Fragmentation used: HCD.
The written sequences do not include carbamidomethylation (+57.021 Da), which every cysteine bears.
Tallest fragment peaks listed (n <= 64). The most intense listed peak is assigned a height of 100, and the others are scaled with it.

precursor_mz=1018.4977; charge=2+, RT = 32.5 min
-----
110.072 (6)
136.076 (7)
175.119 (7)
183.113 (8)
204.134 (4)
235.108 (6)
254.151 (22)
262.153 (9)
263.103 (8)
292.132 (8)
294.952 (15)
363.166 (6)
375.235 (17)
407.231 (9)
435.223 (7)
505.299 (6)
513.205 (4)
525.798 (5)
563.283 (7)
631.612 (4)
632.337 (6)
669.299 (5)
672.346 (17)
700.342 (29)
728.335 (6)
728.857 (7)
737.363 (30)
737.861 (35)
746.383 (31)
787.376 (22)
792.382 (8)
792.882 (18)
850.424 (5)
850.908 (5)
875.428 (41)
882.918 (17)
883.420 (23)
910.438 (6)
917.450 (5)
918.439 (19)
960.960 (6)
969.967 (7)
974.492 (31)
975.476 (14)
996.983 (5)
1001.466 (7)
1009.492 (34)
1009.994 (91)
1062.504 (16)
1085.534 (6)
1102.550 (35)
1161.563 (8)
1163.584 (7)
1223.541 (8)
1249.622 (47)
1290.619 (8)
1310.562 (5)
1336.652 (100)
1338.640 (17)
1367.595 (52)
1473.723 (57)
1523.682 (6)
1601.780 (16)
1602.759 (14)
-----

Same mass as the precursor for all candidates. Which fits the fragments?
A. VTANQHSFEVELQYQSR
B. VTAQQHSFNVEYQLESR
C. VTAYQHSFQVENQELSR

VTAYQHSFQVENQELSR, listed as C.

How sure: 99%
What each peak is: 110.072 imm. H, 136.076 imm. Y, 175.119 y1, 183.113 b2-H2O, 235.108 int(AY), 254.151 b3-H2O, 262.153 y2, 292.132 int(YQ), 363.166 int(AYQ), 375.235 y3, 407.231 a4, 435.223 b4, 563.283 b5, 632.337 y5, 672.346 a6, 700.342 b6, 737.363 y12^2+, 737.861 y12^2+ isotope, 746.383 y6, 787.376 b7, 792.382 y13-H2O^2+, 792.882 y13-NH3^2+, 875.428 y7, 882.918 y14^2+, 883.420 y14^2+ isotope, 918.439 y15^2+, 974.492 y8, 1009.492 precursor-H2O^2+, 1009.994 precursor-NH3^2+, 1062.504 b9, 1085.534 y9-NH3, 1102.550 y9, 1161.563 b10, 1249.622 y10, 1290.619 b11, 1336.652 y11, 1473.723 y12, 1601.780 y13